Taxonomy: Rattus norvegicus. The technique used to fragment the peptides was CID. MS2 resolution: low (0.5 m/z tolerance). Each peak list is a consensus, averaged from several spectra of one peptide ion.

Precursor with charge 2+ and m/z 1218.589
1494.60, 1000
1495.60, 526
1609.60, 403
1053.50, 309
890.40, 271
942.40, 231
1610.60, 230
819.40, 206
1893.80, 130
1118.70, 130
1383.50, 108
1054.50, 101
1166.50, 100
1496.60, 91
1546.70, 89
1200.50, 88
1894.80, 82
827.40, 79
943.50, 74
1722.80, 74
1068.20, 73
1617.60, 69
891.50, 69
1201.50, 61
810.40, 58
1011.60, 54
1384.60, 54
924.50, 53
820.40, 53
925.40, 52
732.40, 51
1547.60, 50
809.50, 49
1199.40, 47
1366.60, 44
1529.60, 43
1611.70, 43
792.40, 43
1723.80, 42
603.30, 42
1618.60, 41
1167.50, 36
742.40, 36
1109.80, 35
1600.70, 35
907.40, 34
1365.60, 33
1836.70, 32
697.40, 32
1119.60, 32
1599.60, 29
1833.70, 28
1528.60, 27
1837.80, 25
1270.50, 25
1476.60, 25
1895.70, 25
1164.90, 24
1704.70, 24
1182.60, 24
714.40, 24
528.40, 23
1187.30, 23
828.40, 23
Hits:
  TVTLQGNLDPC[Carbamidomethyl]ALYASEEEIGR (0.99)
Modifications: carbamidomethylation on C11
Intensity explained: 87%
Bond coverage: 13 of 21
Peak annotations:
1494.60, 1000 <y13>
1495.60, 526 <y13 M+1>
1609.60, 403 <y14>
1053.50, 309 <y9>
890.40, 271 <y8>
942.40, 231 <b9>
1610.60, 230 <y14 M+1>
819.40, 206 <y7>
1893.80, 130 <y17>
1118.70, 130 <y20++>
1383.50, 108 <b13>
1054.50, 101 <y9 M+1>
1166.50, 100 <y10>
1496.60, 91 <?>
1546.70, 89 <b14>
1200.50, 88 <?>
1894.80, 82 <y17 M+1>
827.40, 79 <b8>
943.50, 74 <b9 M+1>
1722.80, 74 <y15>
1068.20, 73 <?>
1617.60, 69 <b15>
891.50, 69 <y8 M+1>
1201.50, 61 <?>
810.40, 58 <b8-NH3>
1011.60, 54 <?>
1384.60, 54 <b13 M+1>
924.50, 53 <b9-H2O>
820.40, 53 <y7 M+1>
925.40, 52 <?>
732.40, 51 <y6>
1547.60, 50 <b14 M+1>
809.50, 49 <b8-H2O>
1199.40, 47 <b11>
1366.60, 44 <b13-NH3>
1529.60, 43 <b14-NH3>
1611.70, 43 <?>
792.40, 43 <?>
1723.80, 42 <y15 M+1>
603.30, 42 <y5>
1618.60, 41 <b15 M+1>
1167.50, 36 <y10 M+1>
742.40, 36 <?>
1109.80, 35 <?>
1600.70, 35 <b15-NH3>
907.40, 34 <?>
1365.60, 33 <b13-H2O>
1836.70, 32 <y16>
697.40, 32 <b7-NH3>
1119.60, 32 <?>
1599.60, 29 <?>
1833.70, 28 <b17>
1528.60, 27 <b14-H2O>
1837.80, 25 <y16 M+1>
1270.50, 25 <b12>
1476.60, 25 <y13-H2O>
1895.70, 25 <?>
1164.90, 24 <?>
1704.70, 24 <?>
1182.60, 24 <b11-NH3>
714.40, 24 <b7>
528.40, 23 <?>
1187.30, 23 <?>
828.40, 23 <b8 M+1>